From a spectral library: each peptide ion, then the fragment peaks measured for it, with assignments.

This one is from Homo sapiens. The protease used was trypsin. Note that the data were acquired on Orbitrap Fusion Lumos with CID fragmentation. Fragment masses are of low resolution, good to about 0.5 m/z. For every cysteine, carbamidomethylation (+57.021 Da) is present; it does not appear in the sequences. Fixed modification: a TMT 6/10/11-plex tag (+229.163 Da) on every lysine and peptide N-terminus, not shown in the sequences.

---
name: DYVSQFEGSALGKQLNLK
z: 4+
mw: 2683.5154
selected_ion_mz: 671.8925
mz: [376.25, 485.46, 489.31, 490.41, 523.59, 543.40, 578.02, 586.40, 599.15, 601.64, 603.40, 604.37, 605.61, 607.60, 608.75, 612.60, 613.35, 614.47, 615.36, 619.71, 621.51, 622.45, 630.01, 631.15, 633.41, 636.86, 638.56, 639.96, 642.62, 648.53, 649.88, 650.97, 652.96, 654.48, 656.55, 657.40, 658.65, 659.73, 660.52, 661.15, 662.90, 663.67, 678.49, 686.52, 691.40, 692.47, 693.32, 694.82, 695.48, 713.87, 714.77, 716.38, 717.49, 732.81, 742.51, 765.49, 767.45, 770.67, 786.30, 793.95, 819.03, 844.68, 860.43, 985.37]
rel: [24, 8, 18, 10, 8, 8, 15, 8, 8, 17, 40, 12, 9, 13, 11, 10, 12, 46, 16, 11, 36, 19, 100, 19, 20, 11, 9, 15, 10, 81, 13, 14, 23, 23, 21, 48, 32, 9, 22, 11, 28, 18, 12, 42, 8, 8, 8, 65, 38, 62, 13, 15, 11, 8, 12, 11, 15, 71, 12, 13, 8, 10, 11, 10]
ann: ["y1", "b6++", "y2", null, null, null, null, "y3-NH3", null, null, "y3", "y3 isotope", null, null, null, null, null, null, null, null, null, null, "y7++", null, null, null, null, null, null, "b10-H2O++", null, null, null, null, null, "b10++", null, null, null, null, null, null, null, "y8++", null, null, null, null, null, "b11++", null, "y4", null, null, "b12++", "y10++", null, null, null, "y11++", null, "y5", null, null]
Match confidence: 99%

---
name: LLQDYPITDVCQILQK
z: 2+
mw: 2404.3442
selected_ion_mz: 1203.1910
mz: [456.28, 617.40, 699.39, 700.35, 769.55, 862.43, 863.43, 1018.50, 1019.69, 1072.56, 1073.69, 1103.71, 1117.66, 1118.69, 1142.53, 1143.66, 1144.63, 1145.76, 1158.28, 1162.41, 1166.62, 1171.64, 1172.93, 1174.03, 1176.65, 1178.35, 1179.27, 1181.58, 1182.78, 1183.64, 1184.52, 1185.71, 1194.73, 1232.83, 1233.55, 1250.72, 1261.83, 1262.57, 1288.57, 1289.62, 1290.51, 1300.53, 1307.27, 1333.73, 1334.65, 1373.74, 1374.89, 1388.77, 1420.77, 1440.33, 1498.66, 1499.68, 1543.80, 1544.83, 1545.86, 1581.95, 1689.77, 1690.66, 1706.90, 1707.89, 1708.89, 1789.83, 1822.90, 1902.90]
rel: [12, 18, 100, 35, 12, 42, 19, 19, 13, 17, 11, 12, 71, 38, 24, 32, 16, 14, 12, 13, 12, 19, 13, 16, 12, 14, 24, 33, 40, 36, 15, 36, 16, 20, 28, 11, 21, 16, 32, 47, 13, 13, 11, 16, 16, 14, 14, 19, 18, 28, 15, 16, 48, 90, 17, 11, 11, 20, 41, 99, 13, 18, 17, 16]
ann: ["b2", "y3", "b4", "b4 isotope", null, "b5", "b5 isotope", "y6", "y6 isotope", "b7", "b7 isotope", null, "y7", "y7 isotope", null, null, null, null, null, null, null, null, null, null, null, null, null, null, null, null, null, null, null, null, null, null, null, null, "b9", null, null, null, null, "y9", "y9 isotope", null, null, null, null, null, null, null, "y11", null, null, null, null, null, "y12", null, null, null, null, null]
Match confidence: 99%